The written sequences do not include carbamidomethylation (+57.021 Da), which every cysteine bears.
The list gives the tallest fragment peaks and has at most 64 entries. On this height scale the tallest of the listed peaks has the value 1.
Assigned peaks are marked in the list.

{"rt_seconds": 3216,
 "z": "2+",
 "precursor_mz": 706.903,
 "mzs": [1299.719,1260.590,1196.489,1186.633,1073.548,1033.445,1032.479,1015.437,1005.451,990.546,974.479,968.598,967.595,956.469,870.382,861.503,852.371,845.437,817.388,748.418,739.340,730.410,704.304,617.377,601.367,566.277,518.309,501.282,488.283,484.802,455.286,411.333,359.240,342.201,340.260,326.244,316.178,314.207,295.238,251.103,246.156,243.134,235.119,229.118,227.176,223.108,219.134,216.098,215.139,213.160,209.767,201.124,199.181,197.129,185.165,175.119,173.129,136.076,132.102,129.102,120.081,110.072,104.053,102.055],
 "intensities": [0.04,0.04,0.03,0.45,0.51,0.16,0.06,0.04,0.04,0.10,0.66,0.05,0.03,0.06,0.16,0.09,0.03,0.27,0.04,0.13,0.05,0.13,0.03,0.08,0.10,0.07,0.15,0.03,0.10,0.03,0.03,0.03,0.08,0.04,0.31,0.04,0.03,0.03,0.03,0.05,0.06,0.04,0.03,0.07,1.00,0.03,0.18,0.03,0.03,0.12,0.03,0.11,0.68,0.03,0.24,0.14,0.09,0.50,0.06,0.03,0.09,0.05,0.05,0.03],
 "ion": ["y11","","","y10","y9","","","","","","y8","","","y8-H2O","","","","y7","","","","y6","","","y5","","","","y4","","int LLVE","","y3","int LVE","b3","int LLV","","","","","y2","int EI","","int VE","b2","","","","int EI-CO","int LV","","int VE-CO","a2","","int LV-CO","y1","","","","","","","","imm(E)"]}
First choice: ILLVEDEIELAR (0.99)
Formula: C63H109N15O21
Cleavages seen: 11 of 11
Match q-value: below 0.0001
From protein: Response regulator (H16_A3726, Q0K5D9)
Residues: 3-14
Precursor neutral mass: 1411.791 Da

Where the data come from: The sample comes from Cupriavidus necator H16. Protease used: trypsin. Fragment spectra were generated by HCD and measured on Q Exactive HF.